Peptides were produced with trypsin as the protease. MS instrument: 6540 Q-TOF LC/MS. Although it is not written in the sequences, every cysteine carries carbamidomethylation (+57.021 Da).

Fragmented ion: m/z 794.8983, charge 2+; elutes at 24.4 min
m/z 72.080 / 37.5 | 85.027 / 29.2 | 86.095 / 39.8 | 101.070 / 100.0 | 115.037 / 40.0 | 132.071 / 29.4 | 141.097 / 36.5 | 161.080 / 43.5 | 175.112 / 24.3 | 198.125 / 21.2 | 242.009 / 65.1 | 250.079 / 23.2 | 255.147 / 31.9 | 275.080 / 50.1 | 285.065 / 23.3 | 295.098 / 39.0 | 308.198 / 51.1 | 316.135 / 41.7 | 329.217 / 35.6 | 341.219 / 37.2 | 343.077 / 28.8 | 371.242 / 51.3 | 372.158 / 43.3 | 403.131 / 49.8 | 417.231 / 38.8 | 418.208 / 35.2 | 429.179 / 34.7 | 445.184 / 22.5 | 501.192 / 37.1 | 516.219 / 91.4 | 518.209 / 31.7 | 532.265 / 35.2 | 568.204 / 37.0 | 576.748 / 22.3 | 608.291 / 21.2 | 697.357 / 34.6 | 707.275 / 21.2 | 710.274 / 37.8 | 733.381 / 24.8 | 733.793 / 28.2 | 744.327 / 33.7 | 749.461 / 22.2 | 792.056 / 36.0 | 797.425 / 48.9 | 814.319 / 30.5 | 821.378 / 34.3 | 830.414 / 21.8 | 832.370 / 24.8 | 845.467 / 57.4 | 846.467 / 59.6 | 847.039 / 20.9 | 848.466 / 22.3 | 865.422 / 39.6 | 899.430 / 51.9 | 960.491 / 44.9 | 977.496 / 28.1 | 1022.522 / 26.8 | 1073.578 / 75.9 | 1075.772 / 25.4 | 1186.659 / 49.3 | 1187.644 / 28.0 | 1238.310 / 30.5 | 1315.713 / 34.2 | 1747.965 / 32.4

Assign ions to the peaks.
mz,ion
86.095,immonium L/I
101.070,immonium Q
275.080,b2
403.131,b3
516.219,b4
532.265,y4
744.327,b6
845.467,y7
846.467,y7 iso1
960.491,y8
1073.578,y9
1186.659,y10

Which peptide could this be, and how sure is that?
- NCQLLDLSLDELR | 0.99

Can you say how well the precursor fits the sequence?
Calc. m/z 794.9036, error -6.7 ppm.

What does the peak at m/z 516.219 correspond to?
The peak at m/z 516.219 belongs to b4, i.e. the first 4 residues (NCQL), charge 1+.

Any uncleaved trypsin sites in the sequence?
Count: 0.

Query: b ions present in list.
b2, b3, b4 and b6.